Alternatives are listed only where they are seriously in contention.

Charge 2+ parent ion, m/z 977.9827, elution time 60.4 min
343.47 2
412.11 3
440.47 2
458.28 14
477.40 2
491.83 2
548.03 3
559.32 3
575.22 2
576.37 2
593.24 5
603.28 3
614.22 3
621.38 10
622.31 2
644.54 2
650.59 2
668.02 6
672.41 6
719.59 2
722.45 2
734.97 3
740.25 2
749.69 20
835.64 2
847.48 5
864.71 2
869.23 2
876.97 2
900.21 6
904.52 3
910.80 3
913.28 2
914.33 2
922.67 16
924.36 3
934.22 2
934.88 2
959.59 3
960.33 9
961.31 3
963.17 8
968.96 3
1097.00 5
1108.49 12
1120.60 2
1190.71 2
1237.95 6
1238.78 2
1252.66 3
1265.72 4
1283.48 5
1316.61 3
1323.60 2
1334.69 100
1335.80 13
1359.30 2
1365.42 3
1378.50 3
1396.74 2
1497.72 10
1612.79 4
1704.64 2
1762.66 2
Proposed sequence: VGWDYPEGESYLTGLLR
Confidence: confident, 99%
Modified residues: none
Formula: C90H131N21O28
Precursor error: +1.8 ppm
Share of listed intensity explained: 69%
Backbone bonds with an ion: 9 of 16
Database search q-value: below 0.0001
Residues whose order the peaks leave open: V1-G2, P6-E7, G8-E9, T13-R17
Assigned peaks: 458.28 = y4+ or b4+, 559.32 = y5+, 593.24 = a5+, 603.28 = b5-H2O+, 621.38 = b5+, 622.31 = b5+ isotope, 668.02 = y12++, 672.41 = y6+, 749.69 = y13++, 847.48 = b7+, 900.21 = y15++, 922.67 = y8+, 968.96 = parent-H2O++, 1108.49 = y10+, 1120.60 = b10+, 1283.48 = b11+, 1316.61 = y12-H2O+, 1334.69 = y12+, 1335.80 = y12+ isotope, 1378.50 = b12-H2O+, 1497.72 = y13+ or b13+, 1612.79 = y14+

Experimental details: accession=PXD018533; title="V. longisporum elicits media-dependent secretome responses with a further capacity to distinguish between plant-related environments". The sample material stems from Verticillium longisporum. The sample: strain: Vl43; material: culture supernatant (exoproteome); medium: simulated xylem medium; time: 4 days in test medium after 4 days pre-culture. Proteolysis was carried out with trypsin. Instrument: LTQ Orbitrap Velos; fragmentation: CID. The fragment scans are low resolution (about ±0.5 m/z).